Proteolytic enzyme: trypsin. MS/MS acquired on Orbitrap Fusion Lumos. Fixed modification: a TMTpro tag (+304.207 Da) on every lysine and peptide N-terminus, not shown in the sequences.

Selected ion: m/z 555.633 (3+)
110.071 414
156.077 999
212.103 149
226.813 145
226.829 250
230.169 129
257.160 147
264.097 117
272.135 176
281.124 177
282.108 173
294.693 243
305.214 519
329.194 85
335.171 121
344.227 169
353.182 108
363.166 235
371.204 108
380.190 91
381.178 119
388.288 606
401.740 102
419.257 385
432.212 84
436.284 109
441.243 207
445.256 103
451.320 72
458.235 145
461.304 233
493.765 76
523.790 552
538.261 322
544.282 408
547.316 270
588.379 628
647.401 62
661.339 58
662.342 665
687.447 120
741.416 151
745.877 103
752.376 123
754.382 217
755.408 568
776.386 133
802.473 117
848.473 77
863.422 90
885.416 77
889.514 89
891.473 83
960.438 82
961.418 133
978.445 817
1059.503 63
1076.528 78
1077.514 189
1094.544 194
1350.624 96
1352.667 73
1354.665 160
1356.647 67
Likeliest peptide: NQDNSDVKH (prob. 99%)
PTMs: only the fixed ones; Monoisotopic mass: 1663.8775 Da; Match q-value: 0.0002; Measured neutral mass: 1663.877 Da; Order not fixed by the main ion series: none
Fragment assignments:
  156.077 y(1) +H
  588.379 y(2) +K
  294.693 y(2)^2
  687.447 y(3) +V
  344.227 y(3)^2
  802.473 y(4) +D
  401.740 y(4)^2
  889.514 y(5) +S
  445.256 y(5)^2
  419.257 b(1) +N
  547.316 b(2) +Q
  662.342 b(3) +D
  776.386 b(4) +N
  863.422 b(5) +S
  978.445 b(6) +D
  1077.514 b(7) +V
  755.408 b(8)^2 +K
  493.765 y(6)-NH3^2
  960.438 b(6)-H2O
  961.418 b(6)-NH3
  1059.503 b(7)-H2O
  647.401 int. DVK
  110.071 Imm-H
  305.214 whole tag